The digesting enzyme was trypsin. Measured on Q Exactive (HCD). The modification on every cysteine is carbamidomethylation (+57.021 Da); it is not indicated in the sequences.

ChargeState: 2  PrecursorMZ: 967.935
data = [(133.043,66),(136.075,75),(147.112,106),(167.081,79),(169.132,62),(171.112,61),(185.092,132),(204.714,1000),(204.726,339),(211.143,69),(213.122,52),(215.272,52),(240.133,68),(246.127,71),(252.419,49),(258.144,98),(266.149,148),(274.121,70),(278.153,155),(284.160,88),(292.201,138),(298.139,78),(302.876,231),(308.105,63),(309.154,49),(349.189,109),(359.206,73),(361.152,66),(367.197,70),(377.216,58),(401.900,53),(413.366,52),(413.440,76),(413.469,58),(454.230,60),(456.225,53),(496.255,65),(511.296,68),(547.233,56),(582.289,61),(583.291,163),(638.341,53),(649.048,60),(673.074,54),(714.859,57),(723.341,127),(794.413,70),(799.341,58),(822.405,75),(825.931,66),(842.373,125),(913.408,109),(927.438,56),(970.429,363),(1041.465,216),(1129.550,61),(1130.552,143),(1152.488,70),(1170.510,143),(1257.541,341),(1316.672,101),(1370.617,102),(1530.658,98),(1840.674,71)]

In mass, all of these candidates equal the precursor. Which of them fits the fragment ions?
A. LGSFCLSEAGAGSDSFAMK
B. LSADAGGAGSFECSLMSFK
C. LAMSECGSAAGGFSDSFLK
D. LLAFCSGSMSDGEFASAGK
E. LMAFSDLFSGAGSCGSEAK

Answer: A

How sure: 0.99
Peaks accounted for: immonium C(cam) 133.043, y1 147.112, b2 171.112, b3-H2O 240.133, b3 258.144, y2 278.153, y3 349.189, internal CLS 361.152, y4 496.255, b5-H2O 547.233, y5 583.291, y8 842.373, y9 913.408, y10 970.429, y11 1041.465, y12-H2O 1152.488, y12 1170.510, y13 1257.541, y14 1370.617, y15 1530.658